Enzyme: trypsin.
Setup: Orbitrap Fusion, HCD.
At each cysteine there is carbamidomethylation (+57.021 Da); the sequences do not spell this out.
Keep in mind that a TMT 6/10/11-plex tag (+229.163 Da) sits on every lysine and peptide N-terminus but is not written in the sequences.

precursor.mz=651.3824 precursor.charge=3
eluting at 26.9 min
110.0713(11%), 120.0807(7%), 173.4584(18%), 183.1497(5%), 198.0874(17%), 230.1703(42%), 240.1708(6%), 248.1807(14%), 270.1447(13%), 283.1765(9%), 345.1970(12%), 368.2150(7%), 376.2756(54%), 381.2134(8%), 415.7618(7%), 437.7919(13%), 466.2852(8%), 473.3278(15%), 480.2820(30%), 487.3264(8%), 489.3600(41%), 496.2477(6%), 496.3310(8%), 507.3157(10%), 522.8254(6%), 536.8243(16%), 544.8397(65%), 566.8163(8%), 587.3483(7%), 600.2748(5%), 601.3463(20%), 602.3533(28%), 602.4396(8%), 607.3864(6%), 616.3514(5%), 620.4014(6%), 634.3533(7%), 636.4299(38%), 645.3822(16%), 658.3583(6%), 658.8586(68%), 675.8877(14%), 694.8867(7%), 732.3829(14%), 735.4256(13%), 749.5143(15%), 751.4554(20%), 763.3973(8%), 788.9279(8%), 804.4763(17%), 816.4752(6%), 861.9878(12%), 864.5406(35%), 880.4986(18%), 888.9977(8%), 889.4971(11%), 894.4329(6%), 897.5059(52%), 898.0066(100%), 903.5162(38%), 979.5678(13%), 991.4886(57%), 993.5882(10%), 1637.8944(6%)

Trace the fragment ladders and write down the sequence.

The precursor has m/z 651.3824 and charge 3+, which gives a neutral mass of 1951.125 Da.

y ions read from the C-terminal end; the starting point is water plus a proton (19.018):
y1 376.2756: +357.2578 = K(+229.16)
y2 489.3600: +113.0844 = L/I
y3 636.4299: +147.0699 = F
y4 751.4554: +115.0255 = D
y5 880.4986: +129.0432 = E
y6 993.5882: +113.0896 = L/I
MH+ exceeds the last y ion by 958.54, corresponding to an unread stretch

What the steps support is [gap 958.54]LEDFLK; they leave the rest open. L is written for L/I.

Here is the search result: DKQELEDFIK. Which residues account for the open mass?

958.54 Da is [TMT6plex]-DK[TMT6plex]QE, whose residues add up to 958.549.
Calculated mass 1951.123 Da; observed 1951.125 Da.

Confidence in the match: 99%
Matched peaks: 376.2756 y1 | 489.3600 y2 | 636.4299 y3 | 751.4554 y4 | 880.4986 y5 | 993.5882 y6 | 804.4763 y9++ | 345.1970 b1 | 415.7618 b3++ | 480.2820 b4++ | 536.8243 b5++ | 601.3463 b6++ | 658.8586 b7++ | 788.9279 b9++ | 645.3822 precursor-H2O+++ | 120.0807 imm(F) | 230.1703 cleaved tag